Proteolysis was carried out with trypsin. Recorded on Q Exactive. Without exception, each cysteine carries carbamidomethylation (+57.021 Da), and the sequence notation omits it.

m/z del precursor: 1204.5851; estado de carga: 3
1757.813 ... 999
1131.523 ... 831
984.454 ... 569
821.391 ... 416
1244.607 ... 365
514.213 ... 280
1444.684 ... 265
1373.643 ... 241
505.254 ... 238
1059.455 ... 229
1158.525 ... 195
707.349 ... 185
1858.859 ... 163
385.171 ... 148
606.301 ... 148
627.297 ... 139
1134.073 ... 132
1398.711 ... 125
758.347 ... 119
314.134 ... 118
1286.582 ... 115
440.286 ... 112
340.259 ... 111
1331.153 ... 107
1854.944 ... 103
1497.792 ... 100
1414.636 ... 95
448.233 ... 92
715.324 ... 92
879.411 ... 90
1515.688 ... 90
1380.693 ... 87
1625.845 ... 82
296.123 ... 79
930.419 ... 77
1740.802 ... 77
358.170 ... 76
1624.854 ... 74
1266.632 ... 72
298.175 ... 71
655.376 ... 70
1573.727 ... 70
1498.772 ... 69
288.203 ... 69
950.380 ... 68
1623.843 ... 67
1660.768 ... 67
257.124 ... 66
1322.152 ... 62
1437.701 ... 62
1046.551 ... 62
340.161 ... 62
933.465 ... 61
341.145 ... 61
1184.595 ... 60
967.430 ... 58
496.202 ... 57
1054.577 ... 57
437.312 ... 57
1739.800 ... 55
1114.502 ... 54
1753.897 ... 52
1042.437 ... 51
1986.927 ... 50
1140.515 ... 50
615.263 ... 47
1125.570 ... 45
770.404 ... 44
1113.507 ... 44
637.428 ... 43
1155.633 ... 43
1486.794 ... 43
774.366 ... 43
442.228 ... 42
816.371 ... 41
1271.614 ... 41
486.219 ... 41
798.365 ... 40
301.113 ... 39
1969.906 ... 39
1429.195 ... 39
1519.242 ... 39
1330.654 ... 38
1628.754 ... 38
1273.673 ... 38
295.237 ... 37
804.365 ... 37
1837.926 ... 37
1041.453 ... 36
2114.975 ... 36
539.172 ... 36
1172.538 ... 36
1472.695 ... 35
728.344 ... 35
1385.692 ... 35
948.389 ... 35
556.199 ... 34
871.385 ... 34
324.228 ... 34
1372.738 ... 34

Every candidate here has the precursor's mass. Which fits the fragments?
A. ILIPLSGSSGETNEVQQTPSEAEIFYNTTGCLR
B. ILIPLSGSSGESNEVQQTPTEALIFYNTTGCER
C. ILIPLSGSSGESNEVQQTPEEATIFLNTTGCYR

A. Per candidate, the matched b and y ions number 27 for A, 7 for B and 8 for C.

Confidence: 0.99
Peak assignments: int QQ (257.12); y2 (288.20); int PSE-H2O (296.12); int PLS (298.18); int PSE (314.13); int LIP (324.23); int QQT-H2O (340.16); b3 (340.26); int QQT (358.17); int PSEA (385.17); b4 (437.31); int PLSGS (442.23); y3 (448.23); y4 (505.25); int PSEAE (514.21); y5 (606.30); int PSEAEI (627.30); b6 (637.43); y6 (707.35); y7-NH3 (804.37); y7 (821.39); y15++ (879.41); y8-NH3 (967.43); y8 (984.45); b11 (1054.58); y9-H2O (1113.51); y9-NH3 (1114.50); y9 (1131.52); b12 (1155.63); y10 (1244.61); y11 (1373.64); b14-H2O (1380.69); b14 (1398.71); y12 (1444.68); y13 (1573.73); b16 (1625.85); y14 (1660.77); y15-H2O (1739.80); y15-NH3 (1740.80); b17 (1753.90); y15 (1757.81); b18-NH3 (1837.93); b18 (1854.94); y16 (1858.86); y17-NH3 (1969.91); y17 (1986.93); y18 (2114.98)